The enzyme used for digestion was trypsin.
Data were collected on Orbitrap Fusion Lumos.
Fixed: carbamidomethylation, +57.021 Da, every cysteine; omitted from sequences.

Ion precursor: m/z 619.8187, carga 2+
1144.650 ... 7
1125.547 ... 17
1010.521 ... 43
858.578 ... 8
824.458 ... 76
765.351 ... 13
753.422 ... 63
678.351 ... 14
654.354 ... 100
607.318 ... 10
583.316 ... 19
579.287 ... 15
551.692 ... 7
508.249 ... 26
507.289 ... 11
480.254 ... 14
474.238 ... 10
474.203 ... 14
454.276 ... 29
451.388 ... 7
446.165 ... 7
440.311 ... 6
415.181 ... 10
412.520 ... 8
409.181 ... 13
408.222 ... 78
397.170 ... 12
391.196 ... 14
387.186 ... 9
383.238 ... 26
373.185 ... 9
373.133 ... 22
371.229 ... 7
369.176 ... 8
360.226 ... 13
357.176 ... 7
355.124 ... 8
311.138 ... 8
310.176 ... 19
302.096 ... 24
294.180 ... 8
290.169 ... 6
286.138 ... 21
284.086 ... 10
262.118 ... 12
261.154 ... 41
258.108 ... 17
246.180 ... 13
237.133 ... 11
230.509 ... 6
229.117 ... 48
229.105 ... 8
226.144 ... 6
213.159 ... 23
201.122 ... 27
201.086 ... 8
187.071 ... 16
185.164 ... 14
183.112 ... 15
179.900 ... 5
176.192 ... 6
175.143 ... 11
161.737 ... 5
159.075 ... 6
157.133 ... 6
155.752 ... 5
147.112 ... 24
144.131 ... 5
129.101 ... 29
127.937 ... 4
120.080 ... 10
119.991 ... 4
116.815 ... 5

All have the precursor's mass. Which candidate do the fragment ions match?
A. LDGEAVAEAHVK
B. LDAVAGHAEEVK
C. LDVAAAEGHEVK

A; LDGEAVAEAHVK. Ion types: b and y; matched: 13 for A, 5 for B and 5 for C.

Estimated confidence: secure
Fragment ions: {"y1": 147.11, "y2": 246.18, "y3": 383.24, "y4": 454.28, "y5": 583.32, "y6": 654.35, "y7": 753.42, "y8": 824.46, "y10": 1010.52, "y11": 1125.55, "b2": 229.12, "b3": 286.14, "b4": 415.18, "y1-H2O": 129.10, "b4-H2O": 397.17, "a2": 201.12, "a4": 387.19, "GE-CO internal": 159.08, "GE internal": 187.07, "EA internal": 201.09, "HV internal": 237.13, "GEA internal": 258.11, "DGE-H2O internal": 284.09, "DGE internal": 302.10, "GEAV internal": 357.18, "DGEA internal": 373.13, "AEAH internal": 409.18}